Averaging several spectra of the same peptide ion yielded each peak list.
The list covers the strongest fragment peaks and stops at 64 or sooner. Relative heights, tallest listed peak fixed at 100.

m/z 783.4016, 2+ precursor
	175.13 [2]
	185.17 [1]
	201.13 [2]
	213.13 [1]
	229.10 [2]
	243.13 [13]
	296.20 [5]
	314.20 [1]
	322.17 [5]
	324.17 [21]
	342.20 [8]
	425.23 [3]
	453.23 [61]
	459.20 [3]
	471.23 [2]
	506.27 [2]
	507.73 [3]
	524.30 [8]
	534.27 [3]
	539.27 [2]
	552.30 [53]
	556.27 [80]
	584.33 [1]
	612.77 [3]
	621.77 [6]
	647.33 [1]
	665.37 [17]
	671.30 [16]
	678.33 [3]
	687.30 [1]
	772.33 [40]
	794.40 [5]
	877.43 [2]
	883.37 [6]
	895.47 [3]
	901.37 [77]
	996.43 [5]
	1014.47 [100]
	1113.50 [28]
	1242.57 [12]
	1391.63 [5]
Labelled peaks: 175.13: y1+ | 296.20: a3+ | 322.17: y2+ | 324.17: b3+ | 425.23: a4+ | 453.23: b4+ | 459.20: y3+ | 507.73: y8++ | 524.30: a5+ | 534.27: b5-H2O+ | 539.27: y4-NH3+ | 552.30: b5+ | 556.27: y4+ | 612.77: y10-H2O++ | 621.77: y10++ | 647.33: b6-H2O+ | 665.37: b6+ | 671.30: y5+ | 678.33: y11++ | 772.33: y6+ | 794.40: b7+ | 877.43: b8-H2O+ | 883.37: y7-H2O+ | 895.47: b8+ | 901.37: y7+ | 996.43: y8-H2O+ | 1014.47: y8+ | 1113.50: y9+ | 1242.57: y10+ | 1391.63: b12+
Candidate: Q(pyro)VIEVLETDPHFR
Estimated confidence: very strong, 99%
Elemental formula: C71H108N18O22
Explained intensity: 94%
Bonds covered: 11 of 12
From protein: Nucleobindin-2 (Nucb2, Q9JI85)
Residues: 60-72
Protein's organism: Rattus norvegicus
Residues whose order the peaks leave open: Q1-V2

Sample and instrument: Origin (species): Rattus norvegicus. Method used for fragmentation: CID. Fragment m/z values are accurate only to about 0.5.